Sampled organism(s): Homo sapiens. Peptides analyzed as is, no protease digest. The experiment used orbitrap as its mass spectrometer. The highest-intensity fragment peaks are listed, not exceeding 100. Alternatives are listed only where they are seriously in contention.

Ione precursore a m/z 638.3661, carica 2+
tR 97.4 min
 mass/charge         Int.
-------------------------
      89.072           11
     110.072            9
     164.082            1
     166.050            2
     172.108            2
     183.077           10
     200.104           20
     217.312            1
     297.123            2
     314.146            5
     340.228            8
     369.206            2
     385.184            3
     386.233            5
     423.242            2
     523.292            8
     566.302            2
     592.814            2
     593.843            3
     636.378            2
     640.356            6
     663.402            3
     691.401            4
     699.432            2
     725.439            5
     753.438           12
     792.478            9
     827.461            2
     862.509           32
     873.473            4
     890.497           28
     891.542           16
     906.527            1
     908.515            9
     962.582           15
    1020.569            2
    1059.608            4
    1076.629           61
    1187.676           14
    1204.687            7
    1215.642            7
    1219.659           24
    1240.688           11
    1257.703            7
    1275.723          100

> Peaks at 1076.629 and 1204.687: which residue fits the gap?
Spacing 128.058 -> glutamine (Q), residue mass 128.059.

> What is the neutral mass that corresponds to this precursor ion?
It is 1274.718 Da, since (m/z − 1.00728) × 2 gives that value.

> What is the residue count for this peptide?
11 residues long.

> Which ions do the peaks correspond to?
172.108 -> a2, 183.077 -> b2-NH3, 200.104 -> b2, 314.146 -> int. QQG, 385.184 -> b4, 523.292 -> y4, 636.378 -> y5, 640.356 -> b6, 725.439 -> a7, 753.438 -> b7, 792.478 -> y6, 891.542 -> y7, 1059.608 -> y9-NH3, 1076.629 -> y9, 1187.676 -> y10-NH3, 1204.687 -> y10, 1275.723 -> parent

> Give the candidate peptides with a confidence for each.
AQQGVRIFIML (98%)

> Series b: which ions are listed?
b2, b4, b6 and b7.

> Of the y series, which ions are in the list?
y4, y5, y6, y7, y9 and y10.

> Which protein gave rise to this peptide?
Phospholipase D1 (PLD1, Q13393), residues 409 to 419.

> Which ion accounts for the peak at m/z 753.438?
The peak at m/z 753.438 is assigned to b7, which represents the first 7 residues (AQQGVRI), charge 1+.